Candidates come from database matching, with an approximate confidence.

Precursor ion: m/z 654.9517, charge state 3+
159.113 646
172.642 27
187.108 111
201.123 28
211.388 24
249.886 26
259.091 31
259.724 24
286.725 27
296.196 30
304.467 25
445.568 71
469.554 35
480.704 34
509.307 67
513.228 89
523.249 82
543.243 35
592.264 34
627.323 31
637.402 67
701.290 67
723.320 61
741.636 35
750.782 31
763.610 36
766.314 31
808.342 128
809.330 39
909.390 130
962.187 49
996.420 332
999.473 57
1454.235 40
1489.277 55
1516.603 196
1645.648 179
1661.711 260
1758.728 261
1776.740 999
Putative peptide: SVDSEETSEKDATAHDEL
Reliability: high, 90%
Precursor mass error: -0.3 ppm | Cleavages seen: 5 of 17 | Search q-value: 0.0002 | From protein: Calreticulin-2 (CRT2, Q38858) | Taxon: Arabidopsis thaliana | Neutral mass: 1961.833 Da | Order taken from the database: S1-V2, S4-E5, E6-E9, K10-A14, H15-L18
Peak assignments:
159.113 646 a2
172.642 27 ?
187.108 111 b2
201.123 28 ?
211.388 24 ?
249.886 26 ?
259.091 31 int EE
259.724 24 ?
286.725 27 ?
296.196 30 ?
304.467 25 ?
445.568 71 ?
469.554 35 ?
480.704 34 ?
509.307 67 ?
513.228 89 y4
523.249 82 ?
543.243 35 ?
592.264 34 ?
627.323 31 ?
637.402 67 ?
701.290 67 ?
723.320 61 y13++
741.636 35 ?
750.782 31 ?
763.610 36 ?
766.314 31 ?
808.342 128 ?
809.330 39 ?
909.390 130 ?
962.187 49 ?
996.420 332 ?
999.473 57 y9
1454.235 40 ?
1489.277 55 ?
1516.603 196 ?
1645.648 179 ?
1661.711 260 y15
1758.728 261 y16-H2O
1776.740 999 y16

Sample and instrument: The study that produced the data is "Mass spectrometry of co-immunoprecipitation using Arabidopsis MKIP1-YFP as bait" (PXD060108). Organism(s): Arabidopsis thaliana. Proteins were cut into peptides with trypsin. Source instrument: Q Exactive. The peak lists were processed by MaxQuant, which moves fragments of known charge to their 1+ m/z.